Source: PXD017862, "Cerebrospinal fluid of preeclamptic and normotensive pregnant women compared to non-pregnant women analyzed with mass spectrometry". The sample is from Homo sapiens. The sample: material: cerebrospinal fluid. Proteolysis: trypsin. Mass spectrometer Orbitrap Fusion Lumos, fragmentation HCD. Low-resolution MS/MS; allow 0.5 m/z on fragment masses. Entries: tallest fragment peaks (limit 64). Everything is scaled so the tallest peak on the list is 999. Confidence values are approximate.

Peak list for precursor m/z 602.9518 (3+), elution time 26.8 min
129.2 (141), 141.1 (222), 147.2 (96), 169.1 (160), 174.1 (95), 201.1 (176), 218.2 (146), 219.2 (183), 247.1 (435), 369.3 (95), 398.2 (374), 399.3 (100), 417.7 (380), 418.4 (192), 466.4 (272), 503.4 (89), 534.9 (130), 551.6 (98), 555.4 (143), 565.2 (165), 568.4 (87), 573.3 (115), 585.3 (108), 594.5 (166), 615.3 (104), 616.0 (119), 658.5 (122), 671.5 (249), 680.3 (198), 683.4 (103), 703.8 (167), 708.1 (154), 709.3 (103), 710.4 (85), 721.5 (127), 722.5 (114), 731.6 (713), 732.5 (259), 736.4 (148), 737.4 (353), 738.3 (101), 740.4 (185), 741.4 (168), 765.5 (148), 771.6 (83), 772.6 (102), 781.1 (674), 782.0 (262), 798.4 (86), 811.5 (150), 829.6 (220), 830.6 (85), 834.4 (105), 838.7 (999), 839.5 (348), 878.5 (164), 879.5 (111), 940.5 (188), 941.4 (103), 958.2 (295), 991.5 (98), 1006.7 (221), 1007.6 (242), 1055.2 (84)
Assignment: MDVCETHLHWHTVAK (0.99)
Modified residues: none | Molecular formula: C79H119N23O22S2 | Monoisotopic mass: 1805.8341 Da | Explained intensity: 35% | Bond coverage: 11 of 14 | Species: Homo sapiens | Neutral mass: 1805.834 Da | Order not shown by the fragments: C4-E5, H9-W10, T12-V13
Peak annotations: y1-H2O at 129.2 | y1 at 147.2 | y2 at 218.2 | a2 at 219.2 | b2 at 247.1 | y4 at 418.4 | y5 at 555.4 | y9++ at 565.2 | y10++ at 615.3 | y12++ at 731.6 | y13++ at 781.1 | y14++ at 838.7 | y7 at 878.5 | y7 iso1 at 879.5 | y8 at 991.5